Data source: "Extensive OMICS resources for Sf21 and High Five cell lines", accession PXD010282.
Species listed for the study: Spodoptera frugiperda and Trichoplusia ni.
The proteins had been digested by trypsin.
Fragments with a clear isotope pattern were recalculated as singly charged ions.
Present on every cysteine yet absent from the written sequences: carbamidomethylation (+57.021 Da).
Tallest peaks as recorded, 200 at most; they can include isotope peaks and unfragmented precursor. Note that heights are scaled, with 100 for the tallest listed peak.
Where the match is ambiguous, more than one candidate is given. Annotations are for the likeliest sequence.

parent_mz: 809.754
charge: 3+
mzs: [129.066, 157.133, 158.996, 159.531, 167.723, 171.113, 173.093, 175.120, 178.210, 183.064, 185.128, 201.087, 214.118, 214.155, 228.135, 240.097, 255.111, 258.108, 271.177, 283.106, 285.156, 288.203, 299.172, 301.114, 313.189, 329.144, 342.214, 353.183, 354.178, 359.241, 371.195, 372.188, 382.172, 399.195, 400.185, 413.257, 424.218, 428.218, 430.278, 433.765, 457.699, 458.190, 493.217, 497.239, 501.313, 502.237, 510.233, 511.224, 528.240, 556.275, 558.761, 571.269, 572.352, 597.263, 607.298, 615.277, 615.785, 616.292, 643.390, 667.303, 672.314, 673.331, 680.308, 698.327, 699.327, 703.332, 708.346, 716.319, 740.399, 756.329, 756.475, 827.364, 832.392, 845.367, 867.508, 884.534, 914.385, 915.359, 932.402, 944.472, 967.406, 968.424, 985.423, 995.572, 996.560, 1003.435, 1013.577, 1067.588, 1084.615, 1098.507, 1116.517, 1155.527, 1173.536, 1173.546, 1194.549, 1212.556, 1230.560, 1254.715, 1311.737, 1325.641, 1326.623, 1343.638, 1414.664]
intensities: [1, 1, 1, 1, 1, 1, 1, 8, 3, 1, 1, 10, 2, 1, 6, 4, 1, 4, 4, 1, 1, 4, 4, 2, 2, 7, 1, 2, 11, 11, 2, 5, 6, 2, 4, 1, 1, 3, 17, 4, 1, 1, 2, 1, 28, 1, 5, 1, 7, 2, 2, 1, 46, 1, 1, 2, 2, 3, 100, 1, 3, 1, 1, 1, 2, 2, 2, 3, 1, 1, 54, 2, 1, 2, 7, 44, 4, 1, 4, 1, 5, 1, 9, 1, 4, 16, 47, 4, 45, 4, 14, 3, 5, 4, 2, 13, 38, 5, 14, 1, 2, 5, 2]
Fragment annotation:
m/z 175.120: y1 +R
m/z 288.203: y2 +L
m/z 359.241: y3 +A
m/z 430.278: y4 +A
m/z 501.313: y5 +A
m/z 572.352: y6 +A
m/z 643.390: y7 +A
m/z 756.475: y8 +L
m/z 884.534: y9 +Q
m/z 1013.577: y10 +E
m/z 1084.615: y11 +A
m/z 1254.715: y13 +GL
m/z 1311.737: y14 +G
m/z 301.114: b4
m/z 400.185: b5 +V
m/z 528.240: b6 +Q
m/z 615.277: b7 +S
m/z 716.319: b8 +T
m/z 845.367: b9 +E
m/z 932.402: b10 +S
m/z 1003.435: b11 +A
m/z 1116.517: b12 +L
m/z 1173.536: b13 +G
m/z 1230.560: b14 +G
m/z 1343.638: b15 +L
m/z 1414.664: b16 +A
m/z 271.177: y2-NH3
m/z 342.214: y3-NH3
m/z 413.257: y4-NH3
m/z 867.508: y9-NH3
m/z 995.572: y10-H2O
m/z 996.560: y10-NH3
m/z 1067.588: y11-NH3
m/z 283.106: b4-H2O
m/z 382.172: b5-H2O
m/z 510.233: b6-H2O
m/z 597.263: b7-H2O
m/z 827.364: b9-H2O
m/z 914.385: b10-H2O
m/z 915.359: b10-NH3
m/z 985.423: b11-H2O
m/z 1098.507: b12-H2O
m/z 1155.527: b13-H2O
m/z 1212.556: b14-H2O
m/z 1325.641: b15-H2O
m/z 1326.623: b15-NH3
m/z 372.188: a5
m/z 157.133: internal AL-CO
m/z 171.113: internal LG
m/z 173.093: internal AE-CO
m/z 185.128: internal AL
m/z 201.087: internal AE
m/z 214.118: internal GGV
m/z 228.135: internal VQ
m/z 240.097: internal EQ-H2O
m/z 258.108: internal EQ
m/z 285.156: internal GVQ
m/z 299.172: internal ALGG
m/z 313.189: internal QLA
m/z 329.144: internal AEQ
m/z 353.183: internal EQL-H2O
m/z 371.195: internal EQL
Possible sequences:
  EGGGVQSTESALGGLAEQLAAAAALR: confident
Chemical formula: C101H171N31O38
Calculated mass: 2426.2401 Da
Intensity explained: 89%
Bond coverage: 22 of 25
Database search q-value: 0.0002
From protein: Nuclear pore complex protein Nup133 (LOC113492995, A0A7E5VE26)
Taxon: Trichoplusia ni
Neutral mass: 2426.240 Da
Residues whose order the peaks leave open: E1-G4